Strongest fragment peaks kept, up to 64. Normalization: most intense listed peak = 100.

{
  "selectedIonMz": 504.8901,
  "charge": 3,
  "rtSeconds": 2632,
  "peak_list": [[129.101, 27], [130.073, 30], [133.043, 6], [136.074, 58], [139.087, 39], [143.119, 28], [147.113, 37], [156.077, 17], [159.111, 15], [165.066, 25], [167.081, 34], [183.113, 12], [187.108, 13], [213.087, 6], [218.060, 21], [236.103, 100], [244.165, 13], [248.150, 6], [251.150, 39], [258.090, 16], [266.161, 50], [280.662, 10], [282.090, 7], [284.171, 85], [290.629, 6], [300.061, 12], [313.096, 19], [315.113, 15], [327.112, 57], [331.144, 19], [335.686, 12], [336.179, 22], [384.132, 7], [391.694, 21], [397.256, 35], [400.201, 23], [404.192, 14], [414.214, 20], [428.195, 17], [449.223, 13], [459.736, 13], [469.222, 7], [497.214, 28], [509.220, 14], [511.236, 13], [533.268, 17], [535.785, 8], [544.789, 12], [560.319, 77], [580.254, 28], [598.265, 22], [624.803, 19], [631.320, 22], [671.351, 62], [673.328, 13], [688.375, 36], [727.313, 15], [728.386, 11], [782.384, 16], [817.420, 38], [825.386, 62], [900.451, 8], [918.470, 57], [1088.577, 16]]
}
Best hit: S(+79.97)PC(+57.02)GLTEQYLHK
Match confidence: high
Modifications: phosphorylation on S1 and carbamidomethylation on C3 | Elemental formula: C62H98N17O23PS | Precursor error: +0.3 ppm | Explained intensity: 64% | Bonds covered: 10 of 11 | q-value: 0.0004 | Taxon: Homo sapiens
Peak annotations: 129.101: y1-H2O | 133.043: immonium C(cam) | 136.074: immonium Y | 147.113: y1 | 167.081: b2-H3PO4 | 218.060: int C(+57.02)G | 251.150: int LH | 258.090: int PC(+57.02) | 266.161: y2-H2O | 280.662: y4 2+ | 284.171: y2 | 315.113: int PC(+57.02)G | 327.112: b3-H3PO4 | 331.144: int C(+57.02)GL | 336.179: y5-NH3 2+ | 384.132: b4-H3PO4 | 397.256: y3 | 400.201: y6-H2O 2+ | 414.214: int YLH | 428.195: int PC(+57.02)GL | 449.223: y11 3+ | 459.736: y7 2+ | 497.214: b5-H3PO4 | 535.785: y9-H2O 2+ | 544.789: y9 2+ | 560.319: y4 | 598.265: b6-H3PO4 | 624.803: y10 2+ | 671.351: y5-NH3 | 673.328: y11 2+ | 688.375: y5 | 727.313: b7-H3PO4 | 817.420: y6 | 900.451: y7-H2O | 918.470: y7 | 1088.577: y9

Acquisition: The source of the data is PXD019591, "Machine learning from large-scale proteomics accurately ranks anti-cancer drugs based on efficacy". organism=Homo sapiens. The sample: material: cancer cell line. The digesting enzyme was trypsin. Instrument used: Q Exactive Plus.